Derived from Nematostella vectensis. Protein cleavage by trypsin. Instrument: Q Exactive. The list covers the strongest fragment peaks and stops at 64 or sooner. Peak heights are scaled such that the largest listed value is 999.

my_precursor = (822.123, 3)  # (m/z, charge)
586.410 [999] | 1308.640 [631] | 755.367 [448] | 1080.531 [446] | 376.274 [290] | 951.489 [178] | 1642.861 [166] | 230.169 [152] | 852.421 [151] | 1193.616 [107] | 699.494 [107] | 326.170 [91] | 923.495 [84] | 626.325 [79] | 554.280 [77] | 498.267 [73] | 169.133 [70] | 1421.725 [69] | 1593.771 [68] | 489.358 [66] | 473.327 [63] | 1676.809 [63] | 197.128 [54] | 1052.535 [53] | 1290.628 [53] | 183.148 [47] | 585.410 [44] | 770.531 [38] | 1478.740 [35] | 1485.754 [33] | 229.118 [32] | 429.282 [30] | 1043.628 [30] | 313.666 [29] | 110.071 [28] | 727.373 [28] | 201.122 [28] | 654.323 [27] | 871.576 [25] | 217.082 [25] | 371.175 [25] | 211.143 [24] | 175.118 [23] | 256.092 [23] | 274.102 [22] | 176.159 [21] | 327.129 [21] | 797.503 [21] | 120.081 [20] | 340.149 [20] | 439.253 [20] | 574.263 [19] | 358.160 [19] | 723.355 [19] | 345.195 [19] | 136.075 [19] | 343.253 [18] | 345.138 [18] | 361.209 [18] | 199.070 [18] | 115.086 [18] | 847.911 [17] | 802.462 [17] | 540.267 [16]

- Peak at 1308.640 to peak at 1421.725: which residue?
  That is a gap of 113.085, so it matches leucine or isoleucine (L/I) (residue mass 113.084).

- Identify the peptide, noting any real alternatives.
  (tmt)-MHQEPVEIDIGDTAIPIK(tmt), probability 99%

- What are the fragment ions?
  110.071 (H immonium), 169.133 (internal-PV-CO), 183.148 (internal-IP-CO), 197.128 (internal-PV), 199.070 (internal-DT-H2O), 201.122 (internal-VE-CO), 211.143 (internal-IP), 217.082 (internal-DT), 229.118 (internal-VE), 230.169 (whole tag), 256.092 (internal-GDT-H2O), 274.102 (internal-GDT), 313.666 (b3 2+), 326.170 (internal-EPV), 340.149 (internal-EID-H2O), 345.138 (internal-GDTA), 358.160 (internal-EID), 361.209 (b1), 376.274 (y1), 439.253 (internal-PVEI), 489.358 (y2), 498.267 (b2), 554.280 (internal-PVEID), 586.410 (y3), 626.325 (b3), 699.494 (y4), 727.373 (a4), 755.367 (b4), 770.531 (y5), 847.911 (b13 2+), 852.421 (b5), 871.576 (y6), 923.495 (a6), 951.489 (b6), 1043.628 (y8), 1052.535 (a7), 1080.531 (b7), 1193.616 (b8), 1290.628 (b9-H2O), 1308.640 (b9), 1421.725 (b10), 1478.740 (b11), 1593.771 (b12), 1676.809 (b13-H2O)

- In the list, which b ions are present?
  b1, b2, b3, b4, b5, b6, b7, b8, b9, b10, b11, b12 and b13.

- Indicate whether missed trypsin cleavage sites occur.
  Missed cleavages: none.

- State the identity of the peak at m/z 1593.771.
  Identity of m/z 1593.771: b12 - the first 12 residues (MHQEPVEIDIGD), charge 1+.

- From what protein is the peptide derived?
  Biogenesis of lysosome-related organelles complex 1 subunit 3 (NEMVEDRAFT_v1g239748, A7RPC6), residues 59 to 76.